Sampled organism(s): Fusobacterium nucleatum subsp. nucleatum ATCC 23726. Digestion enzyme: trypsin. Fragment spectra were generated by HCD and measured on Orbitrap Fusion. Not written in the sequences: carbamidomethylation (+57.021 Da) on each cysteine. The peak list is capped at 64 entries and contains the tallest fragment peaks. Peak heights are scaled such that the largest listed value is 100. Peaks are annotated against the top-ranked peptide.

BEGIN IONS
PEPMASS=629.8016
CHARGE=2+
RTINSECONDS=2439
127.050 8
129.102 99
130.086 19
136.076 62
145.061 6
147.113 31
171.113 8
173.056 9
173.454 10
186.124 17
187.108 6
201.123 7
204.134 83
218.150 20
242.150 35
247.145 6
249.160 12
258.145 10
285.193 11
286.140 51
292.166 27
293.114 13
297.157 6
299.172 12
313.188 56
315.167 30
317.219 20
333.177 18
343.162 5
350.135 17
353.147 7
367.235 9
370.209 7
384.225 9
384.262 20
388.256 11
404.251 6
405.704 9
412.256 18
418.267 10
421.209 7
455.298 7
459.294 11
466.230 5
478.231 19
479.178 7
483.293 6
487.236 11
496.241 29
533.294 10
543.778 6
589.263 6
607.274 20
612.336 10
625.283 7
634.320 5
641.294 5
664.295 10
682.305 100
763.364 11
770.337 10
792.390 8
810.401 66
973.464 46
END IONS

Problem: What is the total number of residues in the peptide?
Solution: 11 residues in total.

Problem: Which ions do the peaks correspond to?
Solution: 147.113 = y1+ | 204.134 = y2+ | 333.177 = y3+ | 496.241 = y4+ | 625.283 = y5+ | 682.305 = y6+ | 810.401 = y7+ | 405.704 = y7++ | 973.464 = y8+ | 487.236 = y8++ | 543.778 = y9++ | 173.056 = b2+ | 286.140 = b3+ | 634.320 = b6+ | 763.364 = b7+ | 129.102 = y1-H2O+ | 130.086 = y1-NH3+ | 186.124 = y2-H2O+ | 187.108 = y2-NH3+ | 315.167 = y3-H2O+ | 478.231 = y4-H2O+ | 607.274 = y5-H2O+ | 664.295 = y6-H2O+ | 792.390 = y7-H2O+ | 145.061 = a2+ | 258.145 = a3+ | 292.166 = int(YK) | 293.114 = int(EY) | 350.135 = int(GEY) | 479.178 = int(GEYE) | 136.076 = immonium Y

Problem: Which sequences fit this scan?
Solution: GDIYKGEYEGK (near certain, 99%)

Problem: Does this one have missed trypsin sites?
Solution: Missed cleavages: 1; C-terminal to K5.

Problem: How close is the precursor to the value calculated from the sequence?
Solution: Computed m/z 629.8011, giving +0.7 ppm error.

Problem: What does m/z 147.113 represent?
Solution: m/z 147.113 is due to y1+, that is, the last residue (K), charge 1+.